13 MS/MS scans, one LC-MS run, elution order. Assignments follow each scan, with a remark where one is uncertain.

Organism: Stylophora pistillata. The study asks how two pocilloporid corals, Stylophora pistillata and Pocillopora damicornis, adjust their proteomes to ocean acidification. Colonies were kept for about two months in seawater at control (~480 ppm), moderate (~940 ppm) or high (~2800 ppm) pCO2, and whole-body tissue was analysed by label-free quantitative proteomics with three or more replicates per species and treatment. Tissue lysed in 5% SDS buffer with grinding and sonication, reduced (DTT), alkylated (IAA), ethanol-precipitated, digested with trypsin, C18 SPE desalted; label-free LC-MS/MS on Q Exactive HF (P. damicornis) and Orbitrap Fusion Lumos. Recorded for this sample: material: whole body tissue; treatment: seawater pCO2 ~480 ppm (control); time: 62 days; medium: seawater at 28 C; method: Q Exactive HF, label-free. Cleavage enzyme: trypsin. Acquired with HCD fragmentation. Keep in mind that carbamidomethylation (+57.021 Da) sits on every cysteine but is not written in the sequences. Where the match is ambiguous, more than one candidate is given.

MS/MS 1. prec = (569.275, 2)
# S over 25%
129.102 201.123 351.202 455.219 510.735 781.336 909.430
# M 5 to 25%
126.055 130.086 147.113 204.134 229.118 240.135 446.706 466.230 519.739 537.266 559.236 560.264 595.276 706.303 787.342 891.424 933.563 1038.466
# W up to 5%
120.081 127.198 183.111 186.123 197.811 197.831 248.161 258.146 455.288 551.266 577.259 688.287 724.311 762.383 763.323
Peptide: VEKGEEDFGK
Match confidence: high
Chemical formula: C49H76N12O19 | Bond coverage: 9 of 9 | From protein: Sorting nexin-2 (SNX2, A0A2B4SIB3) | Organism: Stylophora pistillata | Precursor neutral mass: 1136.535 Da
Peak assignments: 120.081 [F immonium] | 129.102 [y1-H2O] | 130.086 [y1-NH3] | 147.113 [y1] | 186.123 [y2-H2O] | 201.123 [a2] | 204.134 [y2] | 229.118 [b2] | 240.135 [EK-H2O internal] | 258.146 [EK internal] | 351.202 [y3] | 446.706 [y8-NH3^2] | 455.219 [y8^2] | 466.230 [y4] | 510.735 [y9-H2O^2] | 519.739 [y9^2] | 560.264 [precursor-H2O^2] | 577.259 [y5-H2O] | 595.276 [y5] | 706.303 [y6-H2O] | 724.311 [y6] | 763.323 [y7-H2O] | 781.336 [y7] | 787.342 [b7] | 891.424 [y8-H2O] | 909.430 [y8] | 1038.466 [y9]

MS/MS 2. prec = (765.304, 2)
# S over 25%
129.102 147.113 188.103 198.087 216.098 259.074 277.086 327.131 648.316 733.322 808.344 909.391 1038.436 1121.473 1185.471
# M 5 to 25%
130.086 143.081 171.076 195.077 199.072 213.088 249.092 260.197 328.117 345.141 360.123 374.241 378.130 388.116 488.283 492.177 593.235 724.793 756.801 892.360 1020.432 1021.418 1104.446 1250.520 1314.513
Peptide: NTEM(+15.99)ETCCNNIK
Match confidence: high
Chemical formula: C57H96N18O25S3 | Bond coverage: 10 of 11 | From protein: ADP-ribosylation factor-binding protein GGA1 (GGA1, A0A2B4RHJ9) | Organism: Stylophora pistillata | Precursor neutral mass: 1528.593 Da
Peak assignments: 129.102 [y1-H2O] | 130.086 [y1-NH3] | 147.113 [y1] | 188.103 [a2] | 198.087 [b2-H2O] | 199.072 [b2-NH3] | 216.098 [b2] | 249.092 [EM(+15.99)-CO internal] | 259.074 [EM(+15.99)-H2O internal] | 260.197 [y2] | 277.086 [EM(+15.99) internal] | 327.131 [b3-H2O] | 328.117 [b3-NH3] | 345.141 [b3] | 374.241 [y3] | 488.283 [y4] | 492.177 [b4] | 593.235 [y9^2] | 648.316 [y5] | 808.344 [y6] | 892.360 [y7-NH3] | 909.391 [y7] | 1020.432 [y8-H2O] | 1021.418 [y8-NH3] | 1038.436 [y8] | 1121.473 [y9-CH4SO] | 1185.471 [y9] | 1250.520 [y10-CH4SO] | 1314.513 [y10]

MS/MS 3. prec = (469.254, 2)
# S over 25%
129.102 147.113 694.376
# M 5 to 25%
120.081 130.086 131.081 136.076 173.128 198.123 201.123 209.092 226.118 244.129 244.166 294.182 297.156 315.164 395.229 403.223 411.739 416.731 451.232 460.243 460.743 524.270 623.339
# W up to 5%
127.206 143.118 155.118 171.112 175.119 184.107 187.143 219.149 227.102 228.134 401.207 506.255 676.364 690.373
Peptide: KDAIDTFK
Match confidence: medium
Alternatives: DKAIDTFK - very low
These differ by one swap of neighbours.
Precursor neutral mass: 936.493 Da
Peak assignments under the best match: 120.081 [F immonium] | 129.102 [y1-H2O] | 130.086 [y1-NH3] | 147.113 [y1] | 226.118 [b2-H2O] | 227.102 [b2-NH3] | 244.129 [b2] | 294.182 [y2] | 297.156 [b3-H2O] | 315.164 [b3] | 395.229 [y3] | 460.243 [precursor-H2O^2] | 460.743 [precursor-NH3^2] | 623.339 [y5] | 676.364 [y6-H2O] | 694.376 [y6]

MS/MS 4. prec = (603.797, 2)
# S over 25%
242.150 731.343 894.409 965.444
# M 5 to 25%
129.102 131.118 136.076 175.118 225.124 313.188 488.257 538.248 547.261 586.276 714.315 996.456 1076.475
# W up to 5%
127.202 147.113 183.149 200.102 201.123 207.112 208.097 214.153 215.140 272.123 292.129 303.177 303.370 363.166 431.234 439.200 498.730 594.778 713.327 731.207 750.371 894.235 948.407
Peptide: LQAYQDGQQR
Match confidence: high
Chemical formula: C50H79N17O18 | Bond coverage: 7 of 9 | From protein: Rootletin (CROCC, A0A2B4S4W2) | Organism: Stylophora pistillata | Precursor neutral mass: 1205.579 Da
Peak assignments: 136.076 [Y immonium] | 175.118 [y1] | 200.102 [QA internal] | 214.153 [a2] | 225.124 [b2-NH3] | 242.150 [b2] | 292.129 [YQ internal] | 303.177 [y2] | 313.188 [b3] | 363.166 [QAY internal] | 431.234 [y3] | 488.257 [y4] | 538.248 [y9-H2O^2] | 713.327 [y6-H2O] | 714.315 [y6-NH3] | 731.343 [y6] | 894.409 [y7] | 965.444 [y8] | 1076.475 [y9-NH3]

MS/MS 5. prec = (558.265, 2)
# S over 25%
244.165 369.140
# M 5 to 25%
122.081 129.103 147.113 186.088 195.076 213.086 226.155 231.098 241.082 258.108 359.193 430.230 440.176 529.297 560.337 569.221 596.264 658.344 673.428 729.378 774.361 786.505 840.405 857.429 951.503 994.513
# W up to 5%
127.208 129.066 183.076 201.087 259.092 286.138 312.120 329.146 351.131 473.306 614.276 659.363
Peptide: EEQAEVADPK
Match confidence: high
Chemical formula: C46H74N12O20 | Bond coverage: 8 of 9 | From protein: Myosin heavy chain, striated muscle (AWC38_SpisGene5058, A0A2B4SM05) | Organism: Stylophora pistillata | Precursor neutral mass: 1114.515 Da
Peak assignments: 129.103 [y1-H2O] | 147.113 [y1] | 183.076 [AE-H2O internal] | 201.087 [AE internal] | 213.086 [DP internal] | 226.155 [y2-H2O] | 231.098 [a2] | 241.082 [b2-H2O] | 244.165 [y2] | 258.108 [EQ internal] | 259.092 [b2] | 286.138 [VAD internal] | 329.146 [EQA internal] | 359.193 [y3] | 369.140 [b3-H2O] | 430.230 [y4] | 440.176 [b4-H2O] | 529.297 [y5] | 569.221 [b5-H2O] | 658.344 [y6] | 729.378 [y7] | 840.405 [y8-NH3] | 857.429 [y8]

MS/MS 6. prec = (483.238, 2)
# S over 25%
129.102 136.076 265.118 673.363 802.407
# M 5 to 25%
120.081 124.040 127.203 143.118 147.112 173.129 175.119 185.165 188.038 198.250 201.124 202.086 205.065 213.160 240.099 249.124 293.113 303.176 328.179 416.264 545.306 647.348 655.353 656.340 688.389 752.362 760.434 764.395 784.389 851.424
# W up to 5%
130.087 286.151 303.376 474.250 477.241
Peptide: YEQELQR
Match confidence: high
Chemical formula: C41H64N12O15 | Bond coverage: 6 of 6 | From protein: Kinesin heavy chain (AWC38_SpisGene13220, A0A2B4RXC7) | Organism: Stylophora pistillata | Precursor neutral mass: 964.461 Da
Peak assignments: 136.076 [Y immonium] | 175.119 [y1] | 265.118 [a2] | 286.151 [y2-NH3] | 293.113 [b2] | 303.176 [y2] | 328.179 [y5-H2O^2] | 416.264 [y3] | 545.306 [y4] | 655.353 [y5-H2O] | 656.340 [y5-NH3] | 673.363 [y5] | 784.389 [y6-H2O] | 802.407 [y6]

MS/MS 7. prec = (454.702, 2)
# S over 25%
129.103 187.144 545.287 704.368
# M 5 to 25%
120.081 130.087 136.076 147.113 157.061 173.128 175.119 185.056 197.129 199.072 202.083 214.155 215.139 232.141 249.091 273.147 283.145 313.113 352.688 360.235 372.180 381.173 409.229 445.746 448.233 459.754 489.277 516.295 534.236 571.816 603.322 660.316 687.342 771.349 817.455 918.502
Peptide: M(+15.99)TDPCIR
Match confidence: high
Chemical formula: C35H61N11O13S2 | Bond coverage: 4 of 6 | From protein: Uncharacterized protein C15orf26-like (AWC38_SpisGene3346, A0A2B4SPJ8) | Organism: Stylophora pistillata | Precursor neutral mass: 907.389 Da
Peak assignments: 175.119 [y1] | 249.091 [b2] | 273.147 [y4^2] | 372.180 [y6-H2O^2] | 448.233 [y3] | 545.287 [y4] | 660.316 [y5]

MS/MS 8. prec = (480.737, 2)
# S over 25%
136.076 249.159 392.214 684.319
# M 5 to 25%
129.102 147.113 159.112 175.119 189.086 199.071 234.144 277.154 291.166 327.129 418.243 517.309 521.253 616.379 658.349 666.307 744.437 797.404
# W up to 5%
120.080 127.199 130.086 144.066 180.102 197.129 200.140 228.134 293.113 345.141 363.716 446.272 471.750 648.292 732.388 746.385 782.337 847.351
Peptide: YIYETGSK
Match confidence: high
Chemical formula: C44H65N9O15 | Bond coverage: 7 of 7 | From protein: methylmalonate-semialdehyde dehydrogenase (CoA acylating) (Aldh6a1, A0A2B4SDV5) | Organism: Stylophora pistillata | Precursor neutral mass: 959.459 Da
Peak assignments: 129.102 [y1-H2O] | 130.086 [y1-NH3] | 136.076 [Y immonium] | 147.113 [y1] | 234.144 [y2] | 249.159 [a2] | 277.154 [b2] | 291.166 [y3] | 293.113 [YE internal] | 392.214 [y4] | 521.253 [y5] | 666.307 [y6-H2O] | 684.319 [y6] | 797.404 [y7]

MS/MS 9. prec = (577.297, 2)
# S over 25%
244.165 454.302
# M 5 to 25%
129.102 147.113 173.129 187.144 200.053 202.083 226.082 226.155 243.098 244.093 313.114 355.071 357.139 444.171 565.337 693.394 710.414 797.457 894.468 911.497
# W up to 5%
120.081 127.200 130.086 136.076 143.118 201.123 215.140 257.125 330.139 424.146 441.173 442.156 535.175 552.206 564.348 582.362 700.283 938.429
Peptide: (+42.01)-AENSQQPLPK
Match confidence: high
Chemical formula: C49H80N14O18 | Bond coverage: 7 of 9 | From protein: Huntingtin-interacting protein K (Hypk, A0A2B4S5Z7) | Organism: Stylophora pistillata | Precursor neutral mass: 1152.579 Da
Peak assignments: 129.102 [y1-H2O] | 130.086 [y1-NH3] | 147.113 [y1] | 202.083 [NS internal] | 226.082 [EN-H2O internal] | 226.155 [y2-H2O] | 243.098 [b2] | 244.093 [EN internal] | 244.165 [y2] | 257.125 [QQ internal] | 330.139 [NSQ internal] | 357.139 [b3] | 444.171 [b4] | 454.302 [y4] | 565.337 [y5-NH3] | 582.362 [y5] | 693.394 [y6-NH3] | 700.283 [b6] | 710.414 [y6] | 797.457 [y7] | 894.468 [y8-NH3] | 911.497 [y8]

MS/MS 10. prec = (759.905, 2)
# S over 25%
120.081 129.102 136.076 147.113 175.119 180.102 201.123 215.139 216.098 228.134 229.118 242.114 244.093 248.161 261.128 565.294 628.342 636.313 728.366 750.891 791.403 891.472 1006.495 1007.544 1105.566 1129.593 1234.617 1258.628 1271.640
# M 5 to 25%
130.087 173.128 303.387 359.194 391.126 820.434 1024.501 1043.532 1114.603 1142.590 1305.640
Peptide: ANVGRPAEFTVETK
Match confidence: fairly high
Chemical formula: C66H107N19O22 | Bond coverage: 4 of 13 | From protein: Filamin-A (Flna, A0A2B4S6V6) | Organism: Stylophora pistillata | Precursor neutral mass: 1517.795 Da
Peak assignments: 120.081 [F immonium] | 129.102 [y1-H2O] | 130.087 [y1-NH3] | 147.113 [y1] | 248.161 [y2] | 359.194 [y3-H2O] | 636.313 [b12^2] | 750.891 [precursor-H2O^2] | 1043.532 [b10] | 1114.603 [a11] | 1142.590 [b11] | 1271.640 [b12]

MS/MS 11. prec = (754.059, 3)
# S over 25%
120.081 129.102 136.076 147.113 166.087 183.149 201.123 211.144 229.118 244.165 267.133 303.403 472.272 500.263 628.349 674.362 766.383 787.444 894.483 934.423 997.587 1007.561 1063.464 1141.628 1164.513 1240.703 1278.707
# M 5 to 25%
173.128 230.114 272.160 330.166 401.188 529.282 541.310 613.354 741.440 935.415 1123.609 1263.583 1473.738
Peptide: FVKGNQLPLVTEFNDENAPK
Match confidence: fairly high
Chemical formula: C102H158N26O32 | Bond coverage: 8 of 19 | From protein: Protein disulfide-isomerase (pdi-2, A0A2B4RVE6) | Organism: Stylophora pistillata | Precursor neutral mass: 2259.155 Da
Peak assignments: 120.081 [F immonium] | 129.102 [y1-H2O] | 147.113 [y1] | 244.165 [y2] | 330.166 [VTE internal] | 529.282 [b5-NH3] | 674.362 [b6] | 787.444 [b7] | 934.423 [y8] | 997.587 [b9] | 1063.464 [y9] | 1164.513 [y10] | 1263.583 [y11]

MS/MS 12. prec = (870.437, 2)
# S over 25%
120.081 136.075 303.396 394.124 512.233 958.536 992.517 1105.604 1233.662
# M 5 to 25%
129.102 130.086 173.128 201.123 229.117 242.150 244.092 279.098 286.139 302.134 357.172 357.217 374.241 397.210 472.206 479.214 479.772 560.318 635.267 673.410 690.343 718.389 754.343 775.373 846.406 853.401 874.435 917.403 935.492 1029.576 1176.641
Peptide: YDDIGAIGFDLWQVK
Match confidence: high
Chemical formula: C82H118N18O24 | Bond coverage: 10 of 14 | From protein: Calreticulin (CALR, A0A2B4SGP5) | Organism: Stylophora pistillata | Precursor neutral mass: 1738.859 Da
Peak assignments: 120.081 [F immonium] | 129.102 [y1-H2O] | 130.086 [y1-NH3] | 136.075 [Y immonium] | 201.123 [DI-CO internal] | 229.117 [DI internal] | 242.150 [IGA internal] | 279.098 [b2] | 286.139 [DIG internal] | 357.217 [y3-NH3] | 374.241 [y3] | 394.124 [b3] | 560.318 [y4] | 635.267 [b6] | 673.410 [y5] | 935.492 [y7] | 992.517 [y8] | 1105.604 [y9] | 1176.641 [y10] | 1233.662 [y11]

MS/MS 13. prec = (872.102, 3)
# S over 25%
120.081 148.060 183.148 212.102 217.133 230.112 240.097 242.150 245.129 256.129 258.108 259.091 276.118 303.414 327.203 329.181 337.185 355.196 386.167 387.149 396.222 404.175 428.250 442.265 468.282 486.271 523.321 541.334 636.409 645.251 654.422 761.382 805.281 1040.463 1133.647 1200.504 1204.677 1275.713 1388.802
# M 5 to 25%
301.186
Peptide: GTAVVLICPVDGM(+15.99)EPIANPFLQQE
Match confidence: fairly high
Chemical formula: C115H184N28O37S2 | Bond coverage: 9 of 23 | From protein: U6 snRNA-associated Sm-like protein LSm7 (LSM7, A0A2B4S1K2) | Organism: Stylophora pistillata | Precursor neutral mass: 2613.284 Da
Peak assignments: 120.081 [F immonium] | 148.060 [y1] | 212.102 [b3-H2O] | 217.133 [PF-CO internal] | 230.112 [b3] | 242.150 [LQ internal] | 245.129 [PF internal] | 258.108 [y2-H2O] | 259.091 [y2-NH3] | 276.118 [y2] | 301.186 [a4] | 329.181 [b4] | 386.167 [y3-H2O] | 387.149 [y3-NH3] | 396.222 [PIAN internal] | 404.175 [y3] | 428.250 [b5] | 486.271 [VLIC internal] | 523.321 [b6-H2O] | 541.334 [b6] | 636.409 [b7-H2O] | 645.251 [PVDGM(+15.99)E internal] | 654.422 [b7] | 761.382 [y6]